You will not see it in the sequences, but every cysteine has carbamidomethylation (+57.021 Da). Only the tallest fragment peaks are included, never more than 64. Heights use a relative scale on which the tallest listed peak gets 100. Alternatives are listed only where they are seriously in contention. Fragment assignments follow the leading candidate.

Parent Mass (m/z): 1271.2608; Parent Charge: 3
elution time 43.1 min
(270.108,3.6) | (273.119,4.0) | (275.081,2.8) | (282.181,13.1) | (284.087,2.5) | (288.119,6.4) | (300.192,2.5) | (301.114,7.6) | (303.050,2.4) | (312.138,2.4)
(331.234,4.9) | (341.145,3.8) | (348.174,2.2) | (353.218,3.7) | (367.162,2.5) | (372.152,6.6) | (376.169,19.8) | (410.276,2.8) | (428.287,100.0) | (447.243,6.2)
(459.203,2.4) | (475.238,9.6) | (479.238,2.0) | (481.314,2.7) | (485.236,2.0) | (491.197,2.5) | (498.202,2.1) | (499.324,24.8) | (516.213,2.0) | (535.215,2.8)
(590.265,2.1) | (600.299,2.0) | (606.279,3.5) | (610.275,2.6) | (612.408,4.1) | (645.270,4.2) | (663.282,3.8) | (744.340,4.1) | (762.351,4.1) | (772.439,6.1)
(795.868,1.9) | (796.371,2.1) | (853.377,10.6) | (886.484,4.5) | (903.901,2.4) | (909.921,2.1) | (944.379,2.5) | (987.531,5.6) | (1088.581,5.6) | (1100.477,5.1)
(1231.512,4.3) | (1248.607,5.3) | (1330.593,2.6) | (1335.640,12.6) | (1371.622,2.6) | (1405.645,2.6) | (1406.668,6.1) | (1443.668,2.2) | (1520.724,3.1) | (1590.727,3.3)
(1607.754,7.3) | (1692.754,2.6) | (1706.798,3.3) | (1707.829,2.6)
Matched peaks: {"y3": 331.234, "y4": 428.287, "y5": 499.324, "y6": 612.408, "y7": 772.439, "y8": 886.484, "y9": 987.531, "y10": 1088.581, "y11": 1248.607, "y12": 1335.640, "y13": 1406.668, "y14": 1520.724, "y15": 1607.754, "b3": 288.119, "b5": 516.213, "b6": 663.282, "b7": 762.351, "b13": 1371.622, "b16": 1692.754, "y4-H2O": 410.276, "y15-NH3": 1590.727, "y15-NH3²⁺": 795.868, "b3-H2O": 270.108, "b4-H2O": 367.162, "b5-H2O": 498.202, "b6-H2O": 645.270, "b7-H2O": 744.340, "int(SNA)": 273.119, "int(NC)": 275.081, "int(LAP)": 282.181, "int(IVS)": 300.192, "int(GQD)": 301.114, "int(APIA)": 353.218, "int(AGQD)": 372.152, "int(PMF)": 376.169, "int(NCLA)": 459.203, "int(PMFV)": 475.238, "int(PMFVM)": 606.279, "y15-NH3²⁺ iso1": 796.371}
Plausible peptides:
#1 DATPMFVMGVNHASYAGQDIVSNASCTTNCLAPIAK (confidence 99%)
Mods: only the fixed ones; Molecular formula: C161H255N45O54S4; Calculated monoisotopic mass: 3810.7474 Da; Precursor mass error: +3.5 ppm; Share of listed intensity explained: 80%; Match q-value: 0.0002; From protein: Glyceraldehyde-3-phosphate dehydrogenase (gapA, G9BXQ4); Protein's organism: Vibrio anguillarum

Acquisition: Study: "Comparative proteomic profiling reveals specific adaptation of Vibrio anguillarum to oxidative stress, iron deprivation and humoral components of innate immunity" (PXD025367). The specimen is from Vibrio anguillarum. The enzyme used for digestion was trypsin. Tandem mass spectra were obtained on Q Exactive by means of HCD fragmentation.